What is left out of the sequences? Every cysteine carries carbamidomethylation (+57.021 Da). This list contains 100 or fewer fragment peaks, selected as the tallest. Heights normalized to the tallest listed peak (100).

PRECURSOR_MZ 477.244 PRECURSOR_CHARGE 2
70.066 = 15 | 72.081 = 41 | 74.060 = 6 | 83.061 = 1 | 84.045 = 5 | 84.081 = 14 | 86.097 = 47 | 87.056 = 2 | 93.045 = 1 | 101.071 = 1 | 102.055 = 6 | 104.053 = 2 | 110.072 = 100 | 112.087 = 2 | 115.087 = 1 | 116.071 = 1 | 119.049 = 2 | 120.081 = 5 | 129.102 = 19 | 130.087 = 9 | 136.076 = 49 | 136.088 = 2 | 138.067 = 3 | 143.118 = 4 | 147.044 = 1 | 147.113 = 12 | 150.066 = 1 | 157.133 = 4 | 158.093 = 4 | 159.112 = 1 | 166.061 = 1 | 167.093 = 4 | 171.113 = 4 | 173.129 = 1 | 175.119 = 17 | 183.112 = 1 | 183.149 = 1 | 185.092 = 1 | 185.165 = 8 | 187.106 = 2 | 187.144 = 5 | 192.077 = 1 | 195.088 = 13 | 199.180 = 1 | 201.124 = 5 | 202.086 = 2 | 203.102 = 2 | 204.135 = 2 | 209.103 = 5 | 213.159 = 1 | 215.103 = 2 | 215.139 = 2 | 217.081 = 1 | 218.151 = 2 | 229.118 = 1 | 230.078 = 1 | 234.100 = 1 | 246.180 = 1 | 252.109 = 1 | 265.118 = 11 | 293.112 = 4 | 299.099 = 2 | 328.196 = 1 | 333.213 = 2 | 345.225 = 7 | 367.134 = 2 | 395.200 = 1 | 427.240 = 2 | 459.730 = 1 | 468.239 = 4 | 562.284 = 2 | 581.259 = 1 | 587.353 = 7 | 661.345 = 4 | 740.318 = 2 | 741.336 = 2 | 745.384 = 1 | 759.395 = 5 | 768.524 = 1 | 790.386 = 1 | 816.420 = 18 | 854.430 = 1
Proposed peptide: HGGDLEGIR (very high)
Chemical formula: C39H64N14O14; Calculated mass: 952.4726 Da; Matched intensity: 48%; Bonds covered: 6 of 8; Measured neutral mass: 952.473 Da; Order taken from the database: L5-E6, G7-I8
Assigned peaks: Imm-E-H2O at 84.045, Imm-L/I at 86.097, Imm-E at 102.055, Imm-H at 110.072, Imm-R-NH3 at 112.087, int GI-CO at 143.118, y1-NH3 at 158.093, a2 at 167.093, int GI at 171.113, y1 at 175.119, b2 at 195.088, int DL-CO at 201.124, int DL at 229.118, int GGD at 230.078, b3-H2O at 234.100, b3 at 252.109, y3-NH3 at 328.196, y3 at 345.225, b4 at 367.134, parent-H2O++ at 468.239, y5 at 587.353, y7 at 759.395, y8 at 816.420

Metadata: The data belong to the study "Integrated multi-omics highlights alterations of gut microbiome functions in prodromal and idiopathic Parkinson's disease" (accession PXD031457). Conditions of this sample: organism: human gut metagenome; material: feces. The peptides result from digestion with trypsin. Source instrument: Q Exactive HF.